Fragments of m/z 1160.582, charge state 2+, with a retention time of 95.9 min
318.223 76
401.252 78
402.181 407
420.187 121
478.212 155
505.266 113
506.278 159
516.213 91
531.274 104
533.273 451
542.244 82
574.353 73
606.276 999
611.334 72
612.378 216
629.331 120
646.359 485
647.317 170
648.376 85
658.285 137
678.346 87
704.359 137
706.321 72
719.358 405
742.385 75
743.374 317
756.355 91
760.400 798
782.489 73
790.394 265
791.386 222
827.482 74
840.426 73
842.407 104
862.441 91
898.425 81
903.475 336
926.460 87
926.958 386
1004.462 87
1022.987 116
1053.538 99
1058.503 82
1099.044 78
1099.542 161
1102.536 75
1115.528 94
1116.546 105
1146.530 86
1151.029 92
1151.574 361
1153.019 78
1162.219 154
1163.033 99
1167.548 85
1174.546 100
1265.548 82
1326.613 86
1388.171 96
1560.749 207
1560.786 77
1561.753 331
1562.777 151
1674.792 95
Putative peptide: NFSAIINPPQAC[+47.9847]ILAIGASEDK
Estimated confidence: 0.40
Other candidates: something unlisted (0.60)
Peak labels: 402.181: b4-H2O, 420.187: b4, 478.212: y4, 533.273: b5, 606.276: y6, 629.331: b6-NH3, 646.359: b6, 658.285: int. PPQAC[+47.9847]I, 719.358: y7, 742.385: b7-H2O, 743.374: b7-NH3, 760.400: b7, 790.394: y8, 840.426: b8-NH3, 903.475: y9, 1151.574: parent-H2O(2+), 1167.548: y11, 1560.749: y15, 1561.753: y15 13C, 1674.792: y16

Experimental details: The sample was obtained from Homo sapiens. Experimental condition: material: cerebral cortex; clinical group: chronic traumatic encephalopathy; extract: sarkosyl-insoluble fraction. The proteins had been digested by trypsin. Source instrument: timsTOF Pro.